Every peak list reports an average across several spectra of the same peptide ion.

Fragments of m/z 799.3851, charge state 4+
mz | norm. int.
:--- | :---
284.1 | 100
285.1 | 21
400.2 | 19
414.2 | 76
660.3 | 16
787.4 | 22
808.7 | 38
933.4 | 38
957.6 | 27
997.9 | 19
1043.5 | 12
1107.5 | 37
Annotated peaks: 284.1 b2-NH3 | 400.2 b3 | 414.2 y4 | 787.4 b13^2 | 808.7 y21^3 | 957.6 y16^2 | 997.9 y26-H2O^3 or y26-NH3^3
ID: WNVC(+57.02)VIGSHDLYEHPHINDLAYM(+15.99)PAVK, probability 0.60

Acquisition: The sample was sourced from Zea mays. Fragment ions were generated by HCD. MS2 resolution: low (0.5 m/z tolerance).